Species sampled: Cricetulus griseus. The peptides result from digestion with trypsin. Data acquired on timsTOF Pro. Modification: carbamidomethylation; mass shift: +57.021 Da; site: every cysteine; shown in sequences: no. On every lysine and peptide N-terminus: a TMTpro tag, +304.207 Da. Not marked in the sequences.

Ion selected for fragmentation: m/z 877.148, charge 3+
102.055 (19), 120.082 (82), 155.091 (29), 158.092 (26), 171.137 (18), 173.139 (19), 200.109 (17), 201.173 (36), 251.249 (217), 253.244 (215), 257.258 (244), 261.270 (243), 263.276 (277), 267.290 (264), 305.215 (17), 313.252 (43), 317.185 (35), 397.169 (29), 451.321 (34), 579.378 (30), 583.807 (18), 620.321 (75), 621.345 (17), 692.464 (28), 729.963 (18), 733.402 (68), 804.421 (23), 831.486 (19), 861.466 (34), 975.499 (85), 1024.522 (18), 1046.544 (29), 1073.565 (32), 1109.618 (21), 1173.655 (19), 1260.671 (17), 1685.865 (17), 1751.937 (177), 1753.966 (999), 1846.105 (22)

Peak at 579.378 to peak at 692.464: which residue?
The gap is 113.086, which matches leucine or isoleucine (L/I), residue mass 113.084.

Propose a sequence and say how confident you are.
EADIQNVVSFISQDSIQK (confident, 99%)

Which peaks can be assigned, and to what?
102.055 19 imm E
120.082 82 imm F
155.091 29 unknown
158.092 26 unknown
171.137 18 unknown
173.139 19 unknown
200.109 17 unknown
201.173 36 unknown
251.249 217 unknown
253.244 215 unknown
257.258 244 unknown
261.270 243 unknown
263.276 277 unknown
267.290 264 unknown
305.215 17 cleaved tag
313.252 43 unknown
317.185 35 unknown
397.169 29 unknown
451.321 34 y1
579.378 30 y2
583.807 18 unknown
620.321 75 b3
621.345 17 unknown
692.464 28 y3
729.963 18 unknown
733.402 68 b4
804.421 23 unknown
831.486 19 unknown
861.466 34 b5
975.499 85 b6
1024.522 18 unknown
1046.544 29 unknown
1073.565 32 unknown
1109.618 21 y7
1173.655 19 b8
1260.671 17 b9
1685.865 17 unknown
1751.937 177 y13-NH3
1753.966 999 unknown
1846.105 22 unknown